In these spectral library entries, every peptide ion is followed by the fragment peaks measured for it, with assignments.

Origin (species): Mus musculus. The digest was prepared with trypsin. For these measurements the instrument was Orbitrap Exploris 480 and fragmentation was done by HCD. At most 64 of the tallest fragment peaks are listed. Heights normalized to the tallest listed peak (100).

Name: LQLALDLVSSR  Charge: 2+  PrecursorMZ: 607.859
m/z 973.570 intensité 100 = y9
m/z 661.331 intensité 86
m/z 242.150 intensité 70 = b2
m/z 646.372 intensité 59
m/z 860.484 intensité 58 = y8
m/z 903.457 intensité 55
m/z 476.266 intensité 54
m/z 774.414 intensité 54
m/z 848.429 intensité 47
m/z 761.399 intensité 39
m/z 548.248 intensité 38
m/z 789.448 intensité 38 = y7
m/z 131.118 intensité 29
m/z 919.468 intensité 29
m/z 676.362 intensité 28 = y6
m/z 175.119 intensité 20 = y1
m/z 1233.575 intensité 18
m/z 561.336 intensité 18 = y5
m/z 225.123 intensité 17 = b2-NH3
m/z 790.431 intensité 16
m/z 1048.512 intensité 16
m/z 355.235 intensité 15 = b3
m/z 345.224 intensité 14
m/z 677.341 intensité 14
m/z 120.081 intensité 14
m/z 746.425 intensité 12
m/z 589.348 intensité 11
m/z 159.092 intensité 10
m/z 542.313 intensité 10 = y10-H2O^2
m/z 246.155 intensité 10
m/z 110.071 intensité 10
m/z 129.102 intensité 9
m/z 1084.606 intensité 9 = y10-NH3
m/z 243.135 intensité 9
m/z 946.505 intensité 9
m/z 1030.502 intensité 8
m/z 419.202 intensité 8
m/z 935.494 intensité 8
m/z 214.155 intensité 7 = a2
m/z 349.183 intensité 7 = y3
m/z 549.244 intensité 7
m/z 480.284 intensité 7
m/z 901.461 intensité 7
m/z 136.076 intensité 7
m/z 633.341 intensité 7
m/z 185.165 intensité 7
m/z 448.254 intensité 6 = y4
m/z 875.461 intensité 6
m/z 387.713 intensité 6
m/z 959.559 intensité 6
m/z 1001.579 intensité 6
m/z 213.160 intensité 6
m/z 765.389 intensité 6
m/z 260.088 intensité 6
m/z 501.298 intensité 6
m/z 452.233 intensité 6
m/z 975.538 intensité 5
m/z 830.424 intensité 5
m/z 185.129 intensité 5
m/z 129.066 intensité 5
m/z 831.442 intensité 5
m/z 199.181 intensité 5
m/z 229.127 intensité 5
m/z 143.118 intensité 5
Chance of being right: 0.99

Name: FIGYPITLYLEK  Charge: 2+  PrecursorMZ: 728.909
m/z 976.572 intensité 100 = y8
m/z 233.165 intensité 88 = a2
m/z 1196.658 intensité 54 = y10
m/z 318.182 intensité 47 = b3
m/z 120.081 intensité 45 = Imm-F
m/z 261.160 intensité 40 = b2
m/z 453.249 intensité 21 = a4
m/z 766.433 intensité 14 = y6
m/z 136.076 intensité 12 = Imm-Y
m/z 488.789 intensité 12 = y8^2
m/z 552.303 intensité 11 = y4
m/z 588.339 intensité 8 = int PITLY
m/z 872.543 intensité 7
m/z 1139.636 intensité 6 = y9
m/z 193.097 intensité 6
m/z 389.240 intensité 6 = y3
m/z 701.425 intensité 6 = int PITLYL
m/z 1214.722 intensité 6
m/z 665.388 intensité 6 = y5
m/z 719.939 intensité 5
m/z 830.466 intensité 5
m/z 879.521 intensité 5 = y7
m/z 129.102 intensité 4 = y1-H2O
m/z 312.191 intensité 4 = int PIT
m/z 214.155 intensité 4
m/z 242.151 intensité 4
m/z 183.150 intensité 4 = int PI-CO
m/z 425.277 intensité 4 = int PITL
m/z 276.156 intensité 4 = y2
m/z 985.637 intensité 4
m/z 589.349 intensité 4
m/z 719.436 intensité 4
m/z 334.177 intensité 4 = int IGY
m/z 808.430 intensité 3
m/z 1215.746 intensité 3
m/z 560.345 intensité 3
m/z 110.071 intensité 3
m/z 379.201 intensité 3
m/z 720.425 intensité 3
m/z 570.324 intensité 3 = y9^2
m/z 481.247 intensité 3 = b4
m/z 132.965 intensité 3
m/z 217.137 intensité 3
m/z 627.349 intensité 3
m/z 211.145 intensité 2 = int PI
m/z 215.140 intensité 2 = int IT
m/z 230.115 intensité 2
m/z 1050.554 intensité 2
m/z 197.128 intensité 2 = int IT-H2O
m/z 147.113 intensité 2 = y1
m/z 921.516 intensité 2
m/z 407.265 intensité 2
m/z 258.145 intensité 2 = y2-H2O
m/z 435.237 intensité 2
m/z 351.207 intensité 2
m/z 326.173 intensité 2
m/z 986.628 intensité 2
m/z 683.414 intensité 2
m/z 958.563 intensité 2 = y8-H2O
m/z 294.180 intensité 2 = int PIT-H2O
m/z 1113.679 intensité 2
m/z 171.113 intensité 2 = int IG
m/z 343.197 intensité 2
m/z 812.445 intensité 2
Chance of being right: 0.99

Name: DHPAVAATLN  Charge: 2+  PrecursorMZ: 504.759
m/z 133.061 intensité 100 = y1
m/z 745.363 intensité 57 = b8-H2O
m/z 297.162 intensité 56
m/z 593.316 intensité 54
m/z 246.181 intensité 36
m/z 120.081 intensité 35
m/z 662.327 intensité 32 = b7
m/z 486.259 intensité 31
m/z 763.371 intensité 29 = b8
m/z 147.113 intensité 27
m/z 591.290 intensité 25 = b6
m/z 520.251 intensité 24 = b5
m/z 217.134 intensité 23
m/z 166.086 intensité 23
m/z 129.103 intensité 23
m/z 175.119 intensité 21
m/z 245.129 intensité 20
m/z 259.094 intensité 19
m/z 253.092 intensité 18 = b2
m/z 143.118 intensité 17
m/z 110.071 intensité 15 = Imm-H
m/z 246.145 intensité 15 = y2
m/z 837.436 intensité 15
m/z 223.109 intensité 14
m/z 496.262 intensité 13
m/z 374.687 intensité 12
m/z 748.365 intensité 11
m/z 858.444 intensité 11 = b9-H2O
m/z 215.139 intensité 10
m/z 187.144 intensité 10
m/z 421.182 intensité 10 = b4
m/z 373.185 intensité 10 = b8-H2O^2
m/z 667.389 intensité 9
m/z 986.519 intensité 9
m/z 130.086 intensité 9
m/z 136.076 intensité 8
m/z 419.223 intensité 8
m/z 845.363 intensité 8
m/z 894.511 intensité 8
m/z 482.738 intensité 7
m/z 229.119 intensité 7 = y2-NH3
m/z 233.165 intensité 7
m/z 493.278 intensité 7
m/z 834.388 intensité 7
m/z 788.335 intensité 7
m/z 226.119 intensité 6
m/z 376.662 intensité 6
m/z 776.366 intensité 6
m/z 199.107 intensité 6
m/z 268.165 intensité 6 = int PAV
m/z 171.113 intensité 6
m/z 339.203 intensité 6 = int PAVA
m/z 228.134 intensité 6 = y2-H2O
m/z 592.285 intensité 6
m/z 313.637 intensité 6
m/z 397.684 intensité 5
m/z 827.345 intensité 5
m/z 448.225 intensité 5
m/z 415.729 intensité 5
m/z 629.300 intensité 5
m/z 225.099 intensité 5 = a2
m/z 496.717 intensité 5
m/z 701.301 intensité 5
m/z 735.378 intensité 5 = a8
Chance of being right: 0.99

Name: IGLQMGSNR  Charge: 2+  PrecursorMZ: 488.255
m/z 564.256 intensité 100 = y5
m/z 862.421 intensité 94 = y8
m/z 692.315 intensité 78 = y6
m/z 433.216 intensité 61 = y4
m/z 171.113 intensité 30 = b2
m/z 675.288 intensité 23 = y6-NH3
m/z 337.656 intensité 19 = y6-H2O^2
m/z 242.150 intensité 18 = int LQ
m/z 748.365 intensité 18
m/z 805.396 intensité 18 = y7
m/z 129.102 intensité 15
m/z 143.118 intensité 14 = a2
m/z 845.396 intensité 11 = y8-NH3
m/z 299.172 intensité 11 = int GLQ
m/z 284.197 intensité 11 = b3
m/z 715.413 intensité 11
m/z 199.181 intensité 10
m/z 175.120 intensité 9 = y1
m/z 747.364 intensité 9
m/z 412.256 intensité 8 = b4
m/z 301.225 intensité 7
m/z 261.092 intensité 6
m/z 602.328 intensité 6
m/z 131.118 intensité 6
m/z 120.081 intensité 6
m/z 346.661 intensité 5 = y6^2
m/z 844.452 intensité 5
m/z 376.196 intensité 5 = y3
m/z 233.095 intensité 5
m/z 861.459 intensité 5
m/z 403.204 intensité 5 = y7^2
m/z 674.302 intensité 4 = y6-H2O
m/z 474.267 intensité 4
m/z 734.422 intensité 4
m/z 479.251 intensité 4 = prec-H2O^2
m/z 147.113 intensité 4
m/z 225.123 intensité 4
m/z 394.693 intensité 3 = y7-NH3^2
m/z 136.076 intensité 3
m/z 239.175 intensité 3
m/z 547.232 intensité 3 = y5-NH3
m/z 110.071 intensité 3
m/z 430.213 intensité 3 = int GLQM
m/z 534.232 intensité 3
m/z 227.176 intensité 3
m/z 416.191 intensité 2 = y4-NH3
m/z 450.272 intensité 2
m/z 289.162 intensité 2 = y2
m/z 215.086 intensité 2
m/z 130.086 intensité 2
m/z 188.073 intensité 2
m/z 467.299 intensité 2
m/z 633.345 intensité 2
m/z 543.294 intensité 2 = b5
m/z 632.336 intensité 2
m/z 730.345 intensité 2
m/z 433.140 intensité 2
m/z 167.082 intensité 2
m/z 413.192 intensité 2
m/z 605.268 intensité 2
m/z 243.080 intensité 2
m/z 384.259 intensité 2 = a4
m/z 232.112 intensité 2
m/z 760.413 intensité 2
Chance of being right: 0.99

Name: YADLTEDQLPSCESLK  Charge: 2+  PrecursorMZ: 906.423
m/z 763.366 intensité 100 = y7
m/z 350.135 intensité 61 = b3
m/z 1349.630 intensité 38 = y12
m/z 1248.579 intensité 31 = y11
m/z 1119.536 intensité 26 = y10
m/z 136.076 intensité 24 = Imm-Y
m/z 876.451 intensité 23 = y8
m/z 1004.508 intensité 13 = y9
m/z 235.108 intensité 12 = b2
m/z 207.113 intensité 12 = a2
m/z 849.063 intensité 12
m/z 435.225 intensité 9 = a4
m/z 987.481 intensité 8 = y9-NH3
m/z 849.389 intensité 6
m/z 1049.482 intensité 6 = b9
m/z 564.268 intensité 6 = b5
m/z 1577.736 intensité 6 = y14
m/z 201.124 intensité 6 = int SL
m/z 1462.719 intensité 6 = y13
m/z 666.317 intensité 6 = y6
m/z 147.113 intensité 6 = y1
m/z 347.230 intensité 6 = y3
m/z 849.725 intensité 5
m/z 745.356 intensité 5 = y7-H2O
m/z 546.257 intensité 5 = b5-H2O
m/z 463.220 intensité 5 = b4
m/z 936.392 intensité 5 = b8
m/z 675.302 intensité 5 = b6-H2O
m/z 848.735 intensité 4
m/z 229.119 intensité 4 = int DL
m/z 312.154 intensité 4 = int DLT-H2O
m/z 1230.571 intensité 4 = y11-H2O
m/z 808.331 intensité 4 = b7
m/z 918.386 intensité 4 = b8-H2O
m/z 599.249 intensité 4
m/z 330.167 intensité 4 = int DLT
m/z 1031.467 intensité 3 = b9-H2O
m/z 587.267 intensité 3
m/z 617.263 intensité 3 = int PSCESL
m/z 897.418 intensité 3 = prec-H2O^2
m/z 693.309 intensité 3 = b6
m/z 383.193 intensité 3
m/z 417.147 intensité 3 = int PSCE
m/z 433.171 intensité 3
m/z 843.057 intensité 3
m/z 579.284 intensité 3 = y5
m/z 451.180 intensité 3
m/z 1006.500 intensité 3
m/z 476.277 intensité 3 = y4
m/z 260.198 intensité 3 = y2
m/z 129.102 intensité 3 = y1-H2O
m/z 346.126 intensité 3 = int TED
m/z 231.097 intensité 3 = int TE
m/z 130.086 intensité 3 = y1-NH3
m/z 300.156 intensité 2 = int ADL
m/z 1331.612 intensité 2 = y12-H2O
m/z 536.275 intensité 2 = a5
m/z 886.419 intensité 2
m/z 474.184 intensité 2 = int TEDQ
m/z 504.176 intensité 2 = int PSCES
m/z 825.362 intensité 2
m/z 702.295 intensité 2
m/z 815.380 intensité 2
m/z 401.202 intensité 2 = int ADLT
Chance of being right: 0.99